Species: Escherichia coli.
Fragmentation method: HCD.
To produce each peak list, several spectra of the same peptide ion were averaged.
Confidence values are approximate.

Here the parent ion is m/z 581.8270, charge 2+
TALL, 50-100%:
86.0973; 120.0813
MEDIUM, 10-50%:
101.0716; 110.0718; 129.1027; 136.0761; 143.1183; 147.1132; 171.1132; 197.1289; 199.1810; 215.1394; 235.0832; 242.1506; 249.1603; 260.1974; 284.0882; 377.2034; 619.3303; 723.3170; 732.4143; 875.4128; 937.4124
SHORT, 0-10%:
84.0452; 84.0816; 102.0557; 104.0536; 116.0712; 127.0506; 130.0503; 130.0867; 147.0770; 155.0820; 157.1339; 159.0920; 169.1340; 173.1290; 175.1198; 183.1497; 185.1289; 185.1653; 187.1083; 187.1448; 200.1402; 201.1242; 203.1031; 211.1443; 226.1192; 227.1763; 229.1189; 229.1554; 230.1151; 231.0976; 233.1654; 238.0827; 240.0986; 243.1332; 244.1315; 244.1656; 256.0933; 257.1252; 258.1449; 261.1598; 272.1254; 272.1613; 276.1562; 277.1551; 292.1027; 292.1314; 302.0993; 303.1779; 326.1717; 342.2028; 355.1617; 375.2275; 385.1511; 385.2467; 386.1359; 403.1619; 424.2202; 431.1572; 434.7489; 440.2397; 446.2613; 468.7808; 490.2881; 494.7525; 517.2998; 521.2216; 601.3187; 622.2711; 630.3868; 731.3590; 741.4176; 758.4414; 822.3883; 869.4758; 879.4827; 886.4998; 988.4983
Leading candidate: LYQQLAADLK
How sure: firm
Other contenders: none
Elemental formula: C53H87N13O16
Monoisotopic mass: 1161.6394 Da
Matched intensity: 32%
Bonds covered: 8 of 9
Protein match: Exu regulon transcriptional regulator (exuR, P0ACL2)
Residues: 9-18
Order taken from the database: L1-Y2
Assignments: y1 at 147.11, y2 at 260.20, y3 at 375.23, y4 at 446.26, y5 at 517.30, y6 at 630.39, y7 at 758.44, y8 at 886.50, b2 at 277.16, y1-H2O at 129.10, y1-NH3 at 130.09, y7-NH3 at 741.42, y8-NH3 at 869.48, y8-H2O(2+) at 434.75, a2 at 249.16, imm Q-NH3 at 84.05, imm K-NH3 at 84.08, imm L/I at 86.10, imm Q at 101.07, imm Y at 136.08